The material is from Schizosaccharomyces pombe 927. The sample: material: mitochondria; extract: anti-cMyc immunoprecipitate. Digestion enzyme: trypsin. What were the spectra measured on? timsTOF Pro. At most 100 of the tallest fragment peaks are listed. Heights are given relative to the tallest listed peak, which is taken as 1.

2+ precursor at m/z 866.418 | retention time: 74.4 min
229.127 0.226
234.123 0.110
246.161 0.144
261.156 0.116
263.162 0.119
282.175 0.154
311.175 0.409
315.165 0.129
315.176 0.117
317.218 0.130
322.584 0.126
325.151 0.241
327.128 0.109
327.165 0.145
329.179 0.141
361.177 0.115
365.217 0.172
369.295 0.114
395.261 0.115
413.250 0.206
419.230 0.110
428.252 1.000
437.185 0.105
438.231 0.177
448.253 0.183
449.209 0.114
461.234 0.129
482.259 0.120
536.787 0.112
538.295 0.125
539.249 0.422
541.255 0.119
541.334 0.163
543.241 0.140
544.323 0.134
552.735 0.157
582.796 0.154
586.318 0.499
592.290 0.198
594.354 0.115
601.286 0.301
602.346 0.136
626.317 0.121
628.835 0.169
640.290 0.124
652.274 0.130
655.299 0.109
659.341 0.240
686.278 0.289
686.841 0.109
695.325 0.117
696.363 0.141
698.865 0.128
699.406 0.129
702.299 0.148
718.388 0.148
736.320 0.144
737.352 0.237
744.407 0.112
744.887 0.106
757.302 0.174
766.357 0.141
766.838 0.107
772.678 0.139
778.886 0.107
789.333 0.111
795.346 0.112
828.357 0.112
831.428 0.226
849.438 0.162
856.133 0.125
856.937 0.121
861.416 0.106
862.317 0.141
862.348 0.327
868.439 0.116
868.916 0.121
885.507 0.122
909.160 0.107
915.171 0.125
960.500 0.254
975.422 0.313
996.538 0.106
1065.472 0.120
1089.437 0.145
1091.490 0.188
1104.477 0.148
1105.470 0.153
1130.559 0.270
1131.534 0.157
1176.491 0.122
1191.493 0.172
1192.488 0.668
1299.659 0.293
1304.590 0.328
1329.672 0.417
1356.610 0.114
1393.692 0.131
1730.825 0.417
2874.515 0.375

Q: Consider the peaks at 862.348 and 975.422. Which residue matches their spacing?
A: Taking the difference yields 113.074, in agreement with leucine or isoleucine (L/I), residue mass 113.084.

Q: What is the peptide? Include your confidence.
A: ISQVLSELC[Carbamidomethyl]YYDNK (prob. 99%)

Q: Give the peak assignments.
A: 261.16 [y2]; 539.25 [y4]; 702.30 [y5]; 862.35 [y6]; 975.42 [y7]; 1104.48 [y8]; 552.74 [y8^2]; 1191.49 [y9]; 1304.59 [y10]; 766.36 [y12^2]; 329.18 [b3]; 428.25 [b4]; 541.33 [b5]; 311.18 [b3-H2O]; 315.17 [int(SQV)]; 437.19 [int(LC[Carbamidomethyl]Y)]

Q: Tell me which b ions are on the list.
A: b3, b4 and b5.

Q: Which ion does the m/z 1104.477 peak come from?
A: The ion observed at m/z 1104.477 is y8. It represents the last 8 residues (ELCYYDNK), charge 1+.

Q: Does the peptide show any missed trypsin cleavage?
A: No, none.

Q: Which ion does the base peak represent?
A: It is b4 at m/z 428.252: the first 4 residues (ISQV), charge 1+.